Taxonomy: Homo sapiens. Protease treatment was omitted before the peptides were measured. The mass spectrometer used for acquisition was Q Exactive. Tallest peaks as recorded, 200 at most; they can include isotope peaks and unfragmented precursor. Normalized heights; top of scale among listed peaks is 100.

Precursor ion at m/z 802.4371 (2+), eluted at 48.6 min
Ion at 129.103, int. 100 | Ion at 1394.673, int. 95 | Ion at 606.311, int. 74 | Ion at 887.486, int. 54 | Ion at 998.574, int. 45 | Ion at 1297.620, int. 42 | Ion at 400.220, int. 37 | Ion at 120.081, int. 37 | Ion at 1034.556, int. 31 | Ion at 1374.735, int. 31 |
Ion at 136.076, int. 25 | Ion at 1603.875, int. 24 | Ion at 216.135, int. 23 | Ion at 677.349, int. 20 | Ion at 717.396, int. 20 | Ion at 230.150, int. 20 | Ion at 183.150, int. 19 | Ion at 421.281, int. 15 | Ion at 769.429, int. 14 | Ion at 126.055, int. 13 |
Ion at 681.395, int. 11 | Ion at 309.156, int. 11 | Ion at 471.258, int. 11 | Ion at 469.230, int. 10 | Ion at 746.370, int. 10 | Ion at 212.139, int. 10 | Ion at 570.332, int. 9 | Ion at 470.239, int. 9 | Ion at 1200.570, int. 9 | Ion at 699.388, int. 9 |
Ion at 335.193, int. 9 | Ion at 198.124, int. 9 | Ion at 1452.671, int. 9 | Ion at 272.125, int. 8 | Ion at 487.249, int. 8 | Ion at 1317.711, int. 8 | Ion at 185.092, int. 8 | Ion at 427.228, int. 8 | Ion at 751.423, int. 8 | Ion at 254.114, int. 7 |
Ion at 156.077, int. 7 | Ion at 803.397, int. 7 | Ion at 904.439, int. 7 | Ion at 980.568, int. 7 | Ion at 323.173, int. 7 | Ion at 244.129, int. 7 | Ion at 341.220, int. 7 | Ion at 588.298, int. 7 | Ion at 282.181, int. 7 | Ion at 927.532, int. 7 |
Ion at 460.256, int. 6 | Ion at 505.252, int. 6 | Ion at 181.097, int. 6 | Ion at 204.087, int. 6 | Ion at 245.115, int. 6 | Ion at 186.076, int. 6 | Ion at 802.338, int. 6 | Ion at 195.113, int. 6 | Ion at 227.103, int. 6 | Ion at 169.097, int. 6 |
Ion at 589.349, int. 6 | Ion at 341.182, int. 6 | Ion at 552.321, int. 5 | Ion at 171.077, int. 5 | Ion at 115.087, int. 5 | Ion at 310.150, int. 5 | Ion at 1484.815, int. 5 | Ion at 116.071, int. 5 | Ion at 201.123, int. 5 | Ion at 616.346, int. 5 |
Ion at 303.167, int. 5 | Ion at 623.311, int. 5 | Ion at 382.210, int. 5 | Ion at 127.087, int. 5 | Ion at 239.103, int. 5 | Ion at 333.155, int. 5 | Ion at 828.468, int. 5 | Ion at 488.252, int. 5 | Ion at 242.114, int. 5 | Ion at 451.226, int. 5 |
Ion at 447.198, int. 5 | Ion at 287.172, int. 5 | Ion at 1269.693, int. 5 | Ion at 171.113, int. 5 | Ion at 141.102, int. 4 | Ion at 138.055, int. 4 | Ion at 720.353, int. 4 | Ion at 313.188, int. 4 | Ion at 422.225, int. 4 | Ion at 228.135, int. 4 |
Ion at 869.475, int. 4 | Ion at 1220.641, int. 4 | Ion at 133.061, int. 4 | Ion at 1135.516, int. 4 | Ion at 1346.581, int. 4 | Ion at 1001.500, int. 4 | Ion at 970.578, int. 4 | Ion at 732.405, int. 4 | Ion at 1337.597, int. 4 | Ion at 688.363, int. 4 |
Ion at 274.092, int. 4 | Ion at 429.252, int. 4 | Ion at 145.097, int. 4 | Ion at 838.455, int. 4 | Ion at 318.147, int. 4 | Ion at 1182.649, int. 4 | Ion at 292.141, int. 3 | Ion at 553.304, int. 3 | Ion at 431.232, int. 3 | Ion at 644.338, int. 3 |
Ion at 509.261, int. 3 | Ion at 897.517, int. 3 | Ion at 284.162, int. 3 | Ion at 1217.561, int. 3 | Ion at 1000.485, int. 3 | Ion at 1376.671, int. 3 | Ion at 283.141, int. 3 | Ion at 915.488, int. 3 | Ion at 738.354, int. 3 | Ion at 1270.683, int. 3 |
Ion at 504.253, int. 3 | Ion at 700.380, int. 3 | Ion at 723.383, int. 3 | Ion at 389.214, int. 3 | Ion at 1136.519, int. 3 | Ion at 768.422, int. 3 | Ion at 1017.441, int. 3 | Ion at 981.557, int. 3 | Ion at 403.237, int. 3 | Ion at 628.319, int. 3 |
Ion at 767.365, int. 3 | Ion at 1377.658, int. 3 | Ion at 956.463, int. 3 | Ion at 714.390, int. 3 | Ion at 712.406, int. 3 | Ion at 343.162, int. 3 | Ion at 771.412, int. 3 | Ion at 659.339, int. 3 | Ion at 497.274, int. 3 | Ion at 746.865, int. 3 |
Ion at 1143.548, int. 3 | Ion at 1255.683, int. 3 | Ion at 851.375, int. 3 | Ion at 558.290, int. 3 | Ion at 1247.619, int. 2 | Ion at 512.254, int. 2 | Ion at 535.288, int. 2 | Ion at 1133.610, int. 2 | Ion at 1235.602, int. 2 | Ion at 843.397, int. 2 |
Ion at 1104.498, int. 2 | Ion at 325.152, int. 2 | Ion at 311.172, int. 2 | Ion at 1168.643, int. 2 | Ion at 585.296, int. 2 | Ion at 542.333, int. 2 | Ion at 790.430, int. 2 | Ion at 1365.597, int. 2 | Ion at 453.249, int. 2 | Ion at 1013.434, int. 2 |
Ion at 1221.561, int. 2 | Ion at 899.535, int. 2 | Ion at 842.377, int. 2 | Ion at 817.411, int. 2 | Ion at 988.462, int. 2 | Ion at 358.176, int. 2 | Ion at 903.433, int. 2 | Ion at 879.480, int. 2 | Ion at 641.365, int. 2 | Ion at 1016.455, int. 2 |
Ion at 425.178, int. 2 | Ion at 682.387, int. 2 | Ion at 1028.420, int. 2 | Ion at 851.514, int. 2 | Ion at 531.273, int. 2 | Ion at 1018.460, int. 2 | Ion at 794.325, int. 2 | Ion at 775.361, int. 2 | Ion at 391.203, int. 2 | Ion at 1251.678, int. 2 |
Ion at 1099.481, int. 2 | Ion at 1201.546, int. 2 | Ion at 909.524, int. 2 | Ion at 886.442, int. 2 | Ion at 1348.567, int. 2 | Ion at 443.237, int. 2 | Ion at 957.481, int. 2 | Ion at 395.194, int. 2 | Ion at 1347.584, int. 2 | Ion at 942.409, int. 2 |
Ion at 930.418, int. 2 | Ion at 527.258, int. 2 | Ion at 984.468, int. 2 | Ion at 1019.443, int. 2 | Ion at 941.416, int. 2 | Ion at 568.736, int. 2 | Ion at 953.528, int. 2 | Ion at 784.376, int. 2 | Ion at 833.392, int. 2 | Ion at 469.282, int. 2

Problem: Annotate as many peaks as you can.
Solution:
y6: 606.31
y9: 887.49
b10: 998.57
int(PSSK): 400.22
immonium F: 120.08
y10: 1034.56
y14: 1374.74
precursor: 1603.88
y7: 677.35
b7: 717.40
b2: 230.15
b5: 471.26
b2-H2O: 212.14
b6: 570.33
b14^2: 699.39
y3: 335.19
int(PSS): 272.13
y13: 1317.71
int(PSS-H2O): 254.11
b10-H2O: 980.57
y6-H2O: 588.30
int(PLA): 282.18
b9: 927.53
int(GPSV): 341.18
b6-H2O: 552.32
b15: 1484.82
int(SSK): 303.17
int(GPS): 242.11
b3: 287.17
b13: 1269.69
y4: 422.23
y9-H2O: 869.48
a10: 970.58
int(FPLA): 429.25
b12: 1182.65
b6-NH3: 553.30
int(PSVF): 431.23
y5: 509.26
int(PSV): 284.16
int(APSS): 343.16
y7-H2O: 659.34
a6: 542.33
y8: 790.43
b5-H2O: 453.25
a9: 899.54
int(PSVFPL): 641.37
b13-H2O: 1251.68
b9-H2O: 909.52

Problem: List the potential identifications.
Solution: TKGPSVFPLAPSSKST 0.99

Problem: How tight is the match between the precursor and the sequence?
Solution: That is an error of -1.3 ppm, since the calculated m/z is 802.4381.